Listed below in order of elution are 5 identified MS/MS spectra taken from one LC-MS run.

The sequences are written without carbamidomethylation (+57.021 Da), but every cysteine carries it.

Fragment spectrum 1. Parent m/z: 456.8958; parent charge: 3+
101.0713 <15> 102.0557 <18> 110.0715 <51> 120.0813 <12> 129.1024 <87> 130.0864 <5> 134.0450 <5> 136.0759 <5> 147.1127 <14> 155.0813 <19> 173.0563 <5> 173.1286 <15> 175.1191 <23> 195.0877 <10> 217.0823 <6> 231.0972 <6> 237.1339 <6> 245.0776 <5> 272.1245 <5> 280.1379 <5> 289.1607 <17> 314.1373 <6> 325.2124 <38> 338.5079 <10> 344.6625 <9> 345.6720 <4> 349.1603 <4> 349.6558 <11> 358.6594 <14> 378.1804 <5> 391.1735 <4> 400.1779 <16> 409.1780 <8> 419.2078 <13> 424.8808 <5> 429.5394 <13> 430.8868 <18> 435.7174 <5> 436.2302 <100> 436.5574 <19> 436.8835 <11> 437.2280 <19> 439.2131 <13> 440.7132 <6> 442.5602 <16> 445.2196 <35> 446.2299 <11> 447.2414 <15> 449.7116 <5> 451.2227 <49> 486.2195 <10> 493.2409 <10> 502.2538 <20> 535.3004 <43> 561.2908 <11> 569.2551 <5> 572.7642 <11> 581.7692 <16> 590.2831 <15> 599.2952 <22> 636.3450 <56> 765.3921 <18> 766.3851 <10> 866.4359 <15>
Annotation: 175.1191 -> y1, 289.1607 -> y2, 436.2302 -> y3, 535.3004 -> y4, 636.3450 -> y5, 765.3921 -> y6, 866.4359 -> y7, 502.2538 -> y8++, 599.2952 -> y10++, 419.2078 -> y3-NH3, 493.2409 -> y8-H2O++, 590.2831 -> y10-H2O++, 349.1603 -> b3-NH3, 486.2195 -> b4-NH3, 358.6594 -> b6-NH3++, 409.1780 -> b7-NH3++, 451.2227 -> parent-NH3+++, 195.0877 -> internal GH, 231.0972 -> internal TE, 102.0557 -> E immonium, 110.0715 -> H immonium, 120.0813 -> F immonium
Peptide: [+43.0058]-KGHHTETVFNR
Match probability: 99%
Competing matches: -
Chemical formula: C58H89N21O18

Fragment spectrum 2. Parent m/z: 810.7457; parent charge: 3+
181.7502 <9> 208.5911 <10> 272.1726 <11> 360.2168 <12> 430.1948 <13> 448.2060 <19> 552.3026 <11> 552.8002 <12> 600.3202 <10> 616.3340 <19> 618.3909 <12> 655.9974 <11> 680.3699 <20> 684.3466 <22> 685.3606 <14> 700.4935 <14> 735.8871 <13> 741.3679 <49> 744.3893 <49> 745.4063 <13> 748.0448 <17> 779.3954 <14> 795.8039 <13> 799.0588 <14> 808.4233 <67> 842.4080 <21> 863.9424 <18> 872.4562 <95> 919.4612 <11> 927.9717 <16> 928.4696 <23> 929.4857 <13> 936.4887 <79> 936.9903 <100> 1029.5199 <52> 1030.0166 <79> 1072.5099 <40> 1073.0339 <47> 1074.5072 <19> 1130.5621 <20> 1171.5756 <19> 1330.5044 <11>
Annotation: 272.1726 -> y2, 360.2168 -> y6++, 552.3026 -> y9++, 616.3340 -> y10++, 680.3699 -> y11++, 744.3893 -> y12++, 808.4233 -> y13++, 872.4562 -> y14++, 936.4887 -> y15++, 1029.5199 -> y16++, 1073.0339 -> y17++, 735.8871 -> y12-NH3++, 863.9424 -> y14-NH3++, 927.9717 -> y15-NH3++, 552.8002 -> y9++ iso1, 928.4696 -> y15-NH3++ iso1, 936.9903 -> y15++ iso1, 1030.0166 -> y16++ iso1
Peptide: GLNSWQQQQQQQQQPRPPPR as its M+1 isotope
Match probability: 90%
Competing matches: -
Chemical formula: C103H161N37O32

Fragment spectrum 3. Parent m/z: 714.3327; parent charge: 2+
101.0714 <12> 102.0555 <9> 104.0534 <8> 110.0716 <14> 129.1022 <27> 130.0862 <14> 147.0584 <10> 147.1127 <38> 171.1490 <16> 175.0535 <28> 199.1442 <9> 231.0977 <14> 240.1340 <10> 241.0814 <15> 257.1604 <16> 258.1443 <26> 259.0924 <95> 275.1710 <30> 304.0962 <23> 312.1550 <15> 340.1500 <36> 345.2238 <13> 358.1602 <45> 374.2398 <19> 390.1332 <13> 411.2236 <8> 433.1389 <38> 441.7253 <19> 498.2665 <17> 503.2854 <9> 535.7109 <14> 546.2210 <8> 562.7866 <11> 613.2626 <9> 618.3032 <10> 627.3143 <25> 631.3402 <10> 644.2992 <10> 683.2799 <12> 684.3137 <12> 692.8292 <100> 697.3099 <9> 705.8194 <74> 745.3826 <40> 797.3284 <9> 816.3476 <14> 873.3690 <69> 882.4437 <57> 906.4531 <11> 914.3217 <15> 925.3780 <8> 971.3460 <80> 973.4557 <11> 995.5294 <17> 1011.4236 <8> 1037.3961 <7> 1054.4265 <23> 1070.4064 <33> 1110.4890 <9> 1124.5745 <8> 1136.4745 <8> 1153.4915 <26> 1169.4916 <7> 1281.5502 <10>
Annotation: 147.1127 -> y1, 275.1710 -> y2, 374.2398 -> y3, 503.2854 -> y4, 631.3402 -> y5, 745.3826 -> y6, 882.4437 -> y7, 441.7253 -> y7++, 995.5294 -> y8, 498.2665 -> y8++, 1124.5745 -> y9, 562.7866 -> y9++, 627.3143 -> y10++, 175.0535 -> b1, 304.0962 -> b2, 433.1389 -> b3, 546.2210 -> b4, 683.2799 -> b5, 797.3284 -> b6, 925.3780 -> b7, 1054.4265 -> b8, 1153.4915 -> b9, 1281.5502 -> b10, 129.1022 -> y1-H2O, 130.0862 -> y1-NH3, 257.1604 -> y2-H2O, 258.1443 -> y2-NH3, 618.3032 -> y10-H2O++, 1037.3961 -> b8-NH3, 1136.4745 -> b9-NH3, 147.0584 -> a1, 705.8194 -> parent-NH3++, 231.0977 -> internal EE-CO, 241.0814 -> internal EE-H2O, 259.0924 -> internal EE, 101.0714 -> Q immonium, 102.0555 -> E immonium, 104.0534 -> M immonium, 110.0716 -> H immonium
Peptide: [+43.0058]-MEELHNQEVQK
Match probability: 99%
Competing matches: -
Chemical formula: C58H94N18O22S

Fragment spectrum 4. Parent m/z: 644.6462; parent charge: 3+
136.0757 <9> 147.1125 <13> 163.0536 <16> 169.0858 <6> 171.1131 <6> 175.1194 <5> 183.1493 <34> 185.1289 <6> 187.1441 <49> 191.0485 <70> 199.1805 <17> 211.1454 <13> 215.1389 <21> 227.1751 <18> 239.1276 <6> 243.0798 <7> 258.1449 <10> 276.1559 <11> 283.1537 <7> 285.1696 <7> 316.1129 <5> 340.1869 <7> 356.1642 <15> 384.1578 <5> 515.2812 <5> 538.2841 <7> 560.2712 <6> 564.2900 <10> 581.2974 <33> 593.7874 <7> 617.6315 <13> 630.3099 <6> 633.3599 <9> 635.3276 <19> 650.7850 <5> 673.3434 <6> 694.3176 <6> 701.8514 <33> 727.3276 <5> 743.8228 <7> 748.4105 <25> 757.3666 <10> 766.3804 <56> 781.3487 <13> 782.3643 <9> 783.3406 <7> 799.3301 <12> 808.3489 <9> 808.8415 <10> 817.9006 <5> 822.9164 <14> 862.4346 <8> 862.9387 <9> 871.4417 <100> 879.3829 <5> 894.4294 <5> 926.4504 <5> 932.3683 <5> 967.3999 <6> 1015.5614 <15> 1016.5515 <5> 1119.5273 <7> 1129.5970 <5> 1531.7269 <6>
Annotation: 147.1125 -> y1, 276.1559 -> y2, 633.3599 -> y5, 1015.5614 -> y8, 1129.5970 -> y9, 673.3434 -> y11++, 701.8514 -> y12++, 1531.7269 -> y13, 766.3804 -> y13++, 822.9164 -> y14++, 871.4417 -> y15++, 581.2974 -> y15+++, 191.0485 -> b1, 258.1449 -> y2-H2O, 757.3666 -> y13-H2O++, 862.4346 -> y15-H2O++, 862.9387 -> y15-NH3++, 163.0536 -> a1, 183.1493 -> internal PI-CO, 211.1454 -> internal PI, 340.1869 -> internal PIE
Peptide: [+43.0058]-M[+15.9949]PIEGSENPERPFLEK
Match probability: 99%
Competing matches: -
Chemical formula: C83H130N22O29S

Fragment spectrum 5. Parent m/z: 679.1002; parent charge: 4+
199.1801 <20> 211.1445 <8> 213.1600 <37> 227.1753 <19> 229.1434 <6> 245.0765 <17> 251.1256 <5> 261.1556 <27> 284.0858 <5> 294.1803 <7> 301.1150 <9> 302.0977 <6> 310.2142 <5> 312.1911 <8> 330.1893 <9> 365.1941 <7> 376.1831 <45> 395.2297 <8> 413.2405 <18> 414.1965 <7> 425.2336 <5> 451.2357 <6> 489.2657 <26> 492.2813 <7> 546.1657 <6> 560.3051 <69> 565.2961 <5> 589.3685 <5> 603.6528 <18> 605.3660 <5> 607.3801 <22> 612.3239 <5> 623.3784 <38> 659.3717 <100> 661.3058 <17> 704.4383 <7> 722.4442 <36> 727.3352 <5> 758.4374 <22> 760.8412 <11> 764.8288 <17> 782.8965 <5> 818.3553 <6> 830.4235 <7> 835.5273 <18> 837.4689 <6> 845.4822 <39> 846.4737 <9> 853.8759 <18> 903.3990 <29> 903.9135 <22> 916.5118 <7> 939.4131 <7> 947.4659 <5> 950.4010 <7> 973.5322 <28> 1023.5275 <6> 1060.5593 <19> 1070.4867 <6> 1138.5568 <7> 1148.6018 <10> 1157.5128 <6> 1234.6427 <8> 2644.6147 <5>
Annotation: 261.1556 -> y2, 376.1831 -> y3, 489.2657 -> y4, 560.3051 -> y5, 659.3717 -> y6, 330.1893 -> y6++, 758.4374 -> y7, 845.4822 -> y8, 916.5118 -> y9, 973.5322 -> y10, 1060.5593 -> y11, 1234.6427 -> y13, 213.1600 -> b2, 310.2142 -> b3, 722.4442 -> b7, 835.5273 -> b8, 565.2961 -> y12-H2O++, 607.3801 -> b6-H2O, 704.4383 -> b7-H2O, 211.1445 -> internal LP, 245.0765 -> internal ED, 284.0858 -> internal DGE-H2O, 294.1803 -> internal PLT-H2O, 302.0977 -> internal DGE, 312.1911 -> internal PLT, 413.2405 -> internal PLTT, 414.1965 -> internal AIDN, 623.3784 -> internal PLTTPL
Peptide: VLPLTTPLVDGEDESSSGASVVAIDNK
Match probability: 99%
Competing matches: -
Chemical formula: C116H193N29O45

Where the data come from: The sample analysed here came from Homo sapiens. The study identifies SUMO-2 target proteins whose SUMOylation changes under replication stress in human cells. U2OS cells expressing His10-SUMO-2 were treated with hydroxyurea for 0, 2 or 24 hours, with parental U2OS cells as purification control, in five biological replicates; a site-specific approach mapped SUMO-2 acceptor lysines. Recorded for this sample: strain: U2OS; extract: His10-SUMO-2 conjugate purification (denaturing). Digestion: trypsin. MS/MS fragmentation: HCD.